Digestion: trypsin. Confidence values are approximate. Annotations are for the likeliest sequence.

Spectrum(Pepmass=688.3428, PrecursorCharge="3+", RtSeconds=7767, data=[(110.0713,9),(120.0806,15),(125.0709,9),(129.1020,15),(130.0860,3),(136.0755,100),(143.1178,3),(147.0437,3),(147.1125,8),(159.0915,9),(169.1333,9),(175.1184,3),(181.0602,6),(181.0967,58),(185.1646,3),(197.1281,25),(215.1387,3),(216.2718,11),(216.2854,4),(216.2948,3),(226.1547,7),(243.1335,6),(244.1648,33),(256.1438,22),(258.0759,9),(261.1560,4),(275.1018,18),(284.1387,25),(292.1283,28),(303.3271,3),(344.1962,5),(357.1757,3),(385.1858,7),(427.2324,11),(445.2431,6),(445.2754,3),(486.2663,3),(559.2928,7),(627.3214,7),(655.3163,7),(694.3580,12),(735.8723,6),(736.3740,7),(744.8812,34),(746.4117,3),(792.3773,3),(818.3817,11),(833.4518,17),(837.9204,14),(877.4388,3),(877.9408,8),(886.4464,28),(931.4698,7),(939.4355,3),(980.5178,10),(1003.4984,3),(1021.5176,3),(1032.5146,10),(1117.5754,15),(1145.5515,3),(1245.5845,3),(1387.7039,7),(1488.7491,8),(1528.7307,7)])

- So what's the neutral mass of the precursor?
  Computed: 2062.007 Da. Method: (m/z − 1.00728) × 3.

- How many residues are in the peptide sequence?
  18 residues in total.

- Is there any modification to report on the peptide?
  Nope.

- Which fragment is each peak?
  147.1125 [y1 +K] | 244.1648 [y2 +P] | 486.2663 [y4 +NQ] | 746.4117 [y6 +FL] | 833.4518 [y7 +S] | 980.5178 [y8 +F] | 1117.5754 [y9 +H] | 559.2928 [y9++] | 1387.7039 [y13] | 694.3580 [y13++] | 1488.7491 [y14 +T] | 744.8812 [y14++] | 837.9204 [y15++ +W] | 886.4464 [y16++ +P] | 292.1283 [b2 +YQ] | 129.1020 [y1-H2O] | 130.0860 [y1-NH3] | 226.1547 [y2-H2O] | 735.8723 [y14-H2O++] | 736.3740 [y14-NH3++] | 877.4388 [y16-H2O++] | 877.9408 [y16-NH3++] | 275.1018 [b2-NH3] | 256.1438 [int. PW-CO] | 284.1387 [int. PW] | 385.1858 [int. PWT] | 110.0713 [imm H] | 120.0806 [imm F] | 136.0755 [imm Y] | 159.0915 [imm W]

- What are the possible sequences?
  1) YQPWTGGGVHFSFLNQPK | 99%

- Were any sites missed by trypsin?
  It has none.

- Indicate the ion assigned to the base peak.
  m/z 136.0755 is identified as imm Y, representing the immonium ion of tyrosine.

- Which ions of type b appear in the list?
  b2.

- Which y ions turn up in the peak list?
  y1, y2, y4, y6, y7, y8, y9, y13, y14, y15 and y16.